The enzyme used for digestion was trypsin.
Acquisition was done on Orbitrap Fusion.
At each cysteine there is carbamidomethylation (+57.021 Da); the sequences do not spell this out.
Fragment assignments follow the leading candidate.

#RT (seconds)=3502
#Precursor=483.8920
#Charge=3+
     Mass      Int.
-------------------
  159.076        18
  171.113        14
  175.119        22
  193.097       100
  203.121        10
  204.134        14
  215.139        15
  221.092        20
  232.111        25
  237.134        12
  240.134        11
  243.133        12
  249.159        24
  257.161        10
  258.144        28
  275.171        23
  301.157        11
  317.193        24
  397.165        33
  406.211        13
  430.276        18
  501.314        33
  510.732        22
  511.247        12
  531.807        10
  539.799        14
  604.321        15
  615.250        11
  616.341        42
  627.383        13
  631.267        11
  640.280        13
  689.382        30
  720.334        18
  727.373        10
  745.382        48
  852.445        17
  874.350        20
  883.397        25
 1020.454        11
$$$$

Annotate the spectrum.
y2+ = 275.17, y3+ = 406.21, y6+ = 720.33, y7+ = 883.40, y8+ = 1020.45, y8++ = 510.73, y10++ = 640.28, b2+ = 171.11, y2-H2O+ = 257.16, y2-NH3+ = 258.14, internal-CVH = 397.17

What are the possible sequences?
GLCVHYAQDMQK
Confidence in the match: 0.99

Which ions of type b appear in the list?
b2.

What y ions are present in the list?
y2, y3, y6, y7, y8 and y10.